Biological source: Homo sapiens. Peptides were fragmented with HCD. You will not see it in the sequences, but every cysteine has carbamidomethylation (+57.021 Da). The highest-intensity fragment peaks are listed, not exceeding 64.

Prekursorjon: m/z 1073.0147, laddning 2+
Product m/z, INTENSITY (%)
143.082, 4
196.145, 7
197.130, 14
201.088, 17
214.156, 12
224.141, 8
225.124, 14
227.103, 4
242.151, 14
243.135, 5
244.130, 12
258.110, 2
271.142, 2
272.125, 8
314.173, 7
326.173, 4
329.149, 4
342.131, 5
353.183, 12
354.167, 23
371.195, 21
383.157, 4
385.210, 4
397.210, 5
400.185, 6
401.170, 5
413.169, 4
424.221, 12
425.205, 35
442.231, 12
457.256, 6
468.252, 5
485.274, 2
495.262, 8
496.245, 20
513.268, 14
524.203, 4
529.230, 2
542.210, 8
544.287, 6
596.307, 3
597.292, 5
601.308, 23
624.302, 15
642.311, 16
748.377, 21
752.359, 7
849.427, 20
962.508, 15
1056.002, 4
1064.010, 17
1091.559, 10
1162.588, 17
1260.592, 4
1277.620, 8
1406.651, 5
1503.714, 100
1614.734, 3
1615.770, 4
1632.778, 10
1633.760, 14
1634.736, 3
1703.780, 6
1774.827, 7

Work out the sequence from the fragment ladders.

Precursor record: m/z 1073.0147 | charge 2+ | neutral mass 2144.015 Da.

y ladder, starting at 19.018 for water plus a proton, read from the C-terminus:
y2 244.130: +225.112 = possibly P + Q
y4 457.256: +213.126 = possibly G + R, or N + V
y5 544.287: +87.031 = S
y6 601.308: +57.021 = G
y7 748.377: +147.069 = F
y8 849.427: +101.050 = T
y9 962.508: +113.081 = L/I
y10 1091.559: +129.051 = E
y11 1162.588: +71.029 = A
y12 1277.620: +115.032 = D
y13 1406.651: +129.031 = E
y14 1503.714: +97.063 = P
y16 1703.780: +200.066 = possibly A + E
y17 1774.827: +71.047 = A
Step from the final y ion to the whole peptide (MH+): 370.20 = an unresolved gap

From the N-terminus, the b series, with one proton (1.007) as its origin:
b2 242.151: +241.144 = possibly L/I + Q
b3 371.195: +129.044 = E
b4 442.231: +71.036 = A
b5 513.268: +71.037 = A
b6 642.311: +129.043 = E

Reading, N- to C-terminus: [241.144]EAAEPEDAELTFGS[213.126][225.112] (unresolved stretches are given as masses). Leu and Ile weigh the same, so both are written L.

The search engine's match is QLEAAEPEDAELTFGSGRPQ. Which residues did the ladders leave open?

Gap 241.144 -> QL (241.143)
Gap 213.126 -> GR (213.123)
Gap 225.112 -> PQ (225.111)
The peptide's calculated mass is 2144.002 Da.

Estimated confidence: 99%
Annotated peaks: y2 (244.130) | y4 (457.256) | y5 (544.287) | y6 (601.308) | y7 (748.377) | y8 (849.427) | y9 (962.508) | y10 (1091.559) | y11 (1162.588) | y12 (1277.620) | y13 (1406.651) | y14 (1503.714) | y14 2+ (752.359) | y16 (1703.780) | y17 (1774.827) | b2 (242.151) | b3 (371.195) | b4 (442.231) | b5 (513.268) | b6 (642.311) | y2-NH3 (227.103) | y12-NH3 (1260.592) | y15-H2O (1614.734) | b2-H2O (224.141) | b2-NH3 (225.124) | b3-H2O (353.183) | b3-NH3 (354.167) | b4-H2O (424.221) | b4-NH3 (425.205) | b5-H2O (495.262) | b5-NH3 (496.245) | b6-H2O (624.302) | a2 (214.156) | a5 (485.274) | parent-H2O 2+ (1064.010) | internal-AA (143.082) | internal-EA (201.088) | internal-LE (243.135) | internal-EAA (272.125) | internal-LEA (314.173) | internal-PED (342.131) | internal-LEAA (385.210) | internal-EAAE (401.170) | internal-PEDA (413.169) | internal-PEDAE (542.210)